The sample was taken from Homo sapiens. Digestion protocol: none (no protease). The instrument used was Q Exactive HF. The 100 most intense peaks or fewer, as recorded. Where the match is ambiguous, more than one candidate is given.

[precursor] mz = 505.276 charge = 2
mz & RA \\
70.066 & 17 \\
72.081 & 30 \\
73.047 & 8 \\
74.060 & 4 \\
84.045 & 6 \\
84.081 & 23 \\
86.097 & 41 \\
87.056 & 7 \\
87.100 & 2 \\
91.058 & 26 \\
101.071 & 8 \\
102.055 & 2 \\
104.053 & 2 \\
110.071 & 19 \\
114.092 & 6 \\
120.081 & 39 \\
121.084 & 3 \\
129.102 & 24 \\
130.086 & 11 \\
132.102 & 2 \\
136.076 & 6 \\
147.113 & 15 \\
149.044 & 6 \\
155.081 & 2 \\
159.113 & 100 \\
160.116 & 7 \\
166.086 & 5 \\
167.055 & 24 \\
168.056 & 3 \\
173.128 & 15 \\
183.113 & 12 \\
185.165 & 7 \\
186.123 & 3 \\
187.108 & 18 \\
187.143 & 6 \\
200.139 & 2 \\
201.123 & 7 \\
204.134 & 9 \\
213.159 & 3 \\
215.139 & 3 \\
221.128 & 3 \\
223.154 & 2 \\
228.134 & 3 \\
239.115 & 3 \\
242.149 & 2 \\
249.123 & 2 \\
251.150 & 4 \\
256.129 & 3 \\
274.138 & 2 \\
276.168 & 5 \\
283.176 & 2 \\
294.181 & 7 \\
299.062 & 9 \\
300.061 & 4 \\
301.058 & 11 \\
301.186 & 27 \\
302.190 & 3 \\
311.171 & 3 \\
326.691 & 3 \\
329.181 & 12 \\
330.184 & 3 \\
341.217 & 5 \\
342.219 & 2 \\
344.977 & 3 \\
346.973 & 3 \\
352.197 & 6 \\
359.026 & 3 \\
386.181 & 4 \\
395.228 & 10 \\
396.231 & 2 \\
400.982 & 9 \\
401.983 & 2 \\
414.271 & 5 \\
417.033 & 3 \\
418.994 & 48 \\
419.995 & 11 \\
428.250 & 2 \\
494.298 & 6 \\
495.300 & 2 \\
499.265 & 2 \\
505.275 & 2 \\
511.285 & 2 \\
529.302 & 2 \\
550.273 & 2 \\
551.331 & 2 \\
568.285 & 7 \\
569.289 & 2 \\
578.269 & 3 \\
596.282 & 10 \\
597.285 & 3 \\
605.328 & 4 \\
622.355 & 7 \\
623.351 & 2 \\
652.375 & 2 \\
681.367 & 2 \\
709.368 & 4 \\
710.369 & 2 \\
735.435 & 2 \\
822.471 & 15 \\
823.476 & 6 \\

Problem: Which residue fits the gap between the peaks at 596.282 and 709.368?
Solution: They sit 113.086 apart, and that matches leucine or isoleucine (L/I) (residue mass 113.084).

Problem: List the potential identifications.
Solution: [Gln->pyro-Glu]-QVFTHLPGK (prob. 0.99)

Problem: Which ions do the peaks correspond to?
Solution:
Imm-P 70.066
Imm-V 72.081
Imm-T 74.060
a1 84.045
Imm-K-NH3 84.081
Imm-L/I 86.097
Imm-L/I M+1 87.100
Imm-Q 101.071
Imm-H 110.071
Imm-F 120.081
Imm-F M+1 121.084
y1-H2O 129.102
y1-NH3 130.086
y1 147.113
a2 183.113
y2-H2O 186.123
y2-NH3 187.108
y2 204.134
y5^2 276.168
y3-H2O 283.176
y3 301.186
y3 M+1 302.190
y6^2 326.691
int THL 352.197
int FTH 386.181
y4 414.271
int FTHL 499.265
parent^2 505.275
y5 551.331
a5 568.285
a5 M+1 569.289
b5-H2O 578.269
b5 596.282
b5 M+1 597.285
y6 652.375
a6 681.367
b6 709.368
b6 M+1 710.369

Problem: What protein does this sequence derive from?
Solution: Exocyst complex component 6 (EXOC6, Q8TAG9), residues 645 to 653.